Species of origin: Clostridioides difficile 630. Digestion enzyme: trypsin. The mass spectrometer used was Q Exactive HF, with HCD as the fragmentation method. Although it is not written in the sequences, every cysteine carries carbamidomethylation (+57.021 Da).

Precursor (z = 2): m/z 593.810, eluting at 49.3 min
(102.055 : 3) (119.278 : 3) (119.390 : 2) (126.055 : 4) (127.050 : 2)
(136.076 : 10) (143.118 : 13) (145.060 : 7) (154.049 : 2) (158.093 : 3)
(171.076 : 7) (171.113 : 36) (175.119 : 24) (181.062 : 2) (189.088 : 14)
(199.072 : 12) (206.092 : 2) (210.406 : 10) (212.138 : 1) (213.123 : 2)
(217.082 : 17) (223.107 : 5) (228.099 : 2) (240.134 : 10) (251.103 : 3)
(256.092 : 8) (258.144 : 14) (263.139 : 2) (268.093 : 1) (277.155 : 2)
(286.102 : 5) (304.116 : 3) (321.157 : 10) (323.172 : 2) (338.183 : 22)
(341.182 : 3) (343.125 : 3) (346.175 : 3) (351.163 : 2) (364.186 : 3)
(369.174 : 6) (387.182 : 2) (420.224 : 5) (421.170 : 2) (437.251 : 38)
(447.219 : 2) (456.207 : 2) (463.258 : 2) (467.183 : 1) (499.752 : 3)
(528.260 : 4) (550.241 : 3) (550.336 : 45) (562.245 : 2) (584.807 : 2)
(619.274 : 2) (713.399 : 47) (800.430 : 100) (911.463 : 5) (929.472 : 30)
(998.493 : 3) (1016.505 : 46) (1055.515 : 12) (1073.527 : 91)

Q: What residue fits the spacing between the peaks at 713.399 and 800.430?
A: The observed gap, 87.031, agrees with the residue mass of serine (S), 87.032.

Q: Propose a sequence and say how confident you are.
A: LGSESYIVYR
Conf.: very high

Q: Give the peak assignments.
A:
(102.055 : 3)[Imm-E] (119.278 : 3)[unknown] (119.390 : 2)[unknown] (126.055 : 4)[unknown] (127.050 : 2)[GS-H2O internal]
(136.076 : 10)[Imm-Y] (143.118 : 13)[a2] (145.060 : 7)[GS internal] (154.049 : 2)[unknown] (158.093 : 3)[y1-NH3]
(171.076 : 7)[unknown] (171.113 : 36)[b2] (175.119 : 24)[y1] (181.062 : 2)[unknown] (189.088 : 14)[SE-CO internal]
(199.072 : 12)[SE-H2O internal] (206.092 : 2)[unknown] (210.406 : 10)[unknown] (212.138 : 1)[unknown] (213.123 : 2)[unknown]
(217.082 : 17)[SE internal] (223.107 : 5)[SY-CO internal] (228.099 : 2)[unknown] (240.134 : 10)[b3-H2O] (251.103 : 3)[SY internal]
(256.092 : 8)[unknown] (258.144 : 14)[b3] (263.139 : 2)[VY internal] (268.093 : 1)[unknown] (277.155 : 2)[YI internal]
(286.102 : 5)[SES-H2O internal] (304.116 : 3)[SES internal] (321.157 : 10)[y2-NH3] (323.172 : 2)[unknown] (338.183 : 22)[y2]
(341.182 : 3)[unknown] (343.125 : 3)[unknown] (346.175 : 3)[SYI-H2O internal] (351.163 : 2)[unknown] (364.186 : 3)[SYI internal]
(369.174 : 6)[b4-H2O] (387.182 : 2)[unknown] (420.224 : 5)[y3-NH3] (421.170 : 2)[unknown] (437.251 : 38)[y3]
(447.219 : 2)[unknown] (456.207 : 2)[b5-H2O] (463.258 : 2)[SYIV internal] (467.183 : 1)[unknown] (499.752 : 3)[y8-H2O^2]
(528.260 : 4)[y9-H2O^2] (550.241 : 3)[unknown] (550.336 : 45)[y4] (562.245 : 2)[unknown] (584.807 : 2)[precursor-H2O^2]
(619.274 : 2)[b6-H2O] (713.399 : 47)[y5] (800.430 : 100)[y6] (911.463 : 5)[y7-H2O] (929.472 : 30)[y7]
(998.493 : 3)[y8-H2O] (1016.505 : 46)[y8] (1055.515 : 12)[y9-H2O] (1073.527 : 91)[y9]